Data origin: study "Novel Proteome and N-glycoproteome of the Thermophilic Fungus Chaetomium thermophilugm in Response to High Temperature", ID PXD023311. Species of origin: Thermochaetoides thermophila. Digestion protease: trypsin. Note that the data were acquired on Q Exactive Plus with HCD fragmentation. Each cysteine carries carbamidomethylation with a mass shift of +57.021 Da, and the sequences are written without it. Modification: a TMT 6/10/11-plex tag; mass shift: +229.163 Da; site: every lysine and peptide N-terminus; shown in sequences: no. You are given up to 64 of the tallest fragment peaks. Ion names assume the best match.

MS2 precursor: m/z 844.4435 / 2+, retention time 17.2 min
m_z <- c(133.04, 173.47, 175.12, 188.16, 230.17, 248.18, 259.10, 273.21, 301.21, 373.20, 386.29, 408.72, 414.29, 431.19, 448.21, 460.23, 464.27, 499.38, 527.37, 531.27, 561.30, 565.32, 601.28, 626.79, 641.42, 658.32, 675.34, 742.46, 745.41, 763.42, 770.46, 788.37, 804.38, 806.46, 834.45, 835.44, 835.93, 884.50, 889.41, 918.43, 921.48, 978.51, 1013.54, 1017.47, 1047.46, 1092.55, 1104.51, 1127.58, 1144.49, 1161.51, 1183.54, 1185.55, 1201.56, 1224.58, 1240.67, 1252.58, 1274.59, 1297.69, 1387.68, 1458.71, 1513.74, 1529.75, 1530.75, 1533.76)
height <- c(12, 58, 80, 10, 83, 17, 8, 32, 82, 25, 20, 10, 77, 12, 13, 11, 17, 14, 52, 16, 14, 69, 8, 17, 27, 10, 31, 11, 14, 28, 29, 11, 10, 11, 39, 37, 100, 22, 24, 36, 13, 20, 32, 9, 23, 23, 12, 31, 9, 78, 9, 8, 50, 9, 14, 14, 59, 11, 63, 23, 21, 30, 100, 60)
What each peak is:
175.12,y1 +R
448.21,y4 +GSE
561.30,y5 +L
675.34,y6 +N
804.38,y7 +E
918.43,y8 +N
1047.46,y9 +E
1161.51,y10 +N
1274.59,y11 +I
1387.68,y12 +L
301.21,b1 +A
414.29,b2 +L
527.37,b3 +I
641.42,b4 +N
770.46,b5 +E
884.50,b6 +N
1013.54,b7 +E
1127.58,b8 +N
1240.67,b9 +L
1297.69,b10 +G
431.19,y4-17
658.32,y6-17
1144.49,y10-17
273.21,a1
386.29,a2
499.38,a3
742.46,a5
835.44,parent-18(2+)
835.93,parent-17(2+)
230.17,whole tag
Rank 1: ALINENENLGSER (0.99)
Error: -0.9 ppm; Backbone bonds with an ion: 11 of 12; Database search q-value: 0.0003; From protein: Uncharacterized protein (CTHT_0006670, G0RYH1); Taxon: Chaetomium thermophilum; Order taken from the database: S11-E12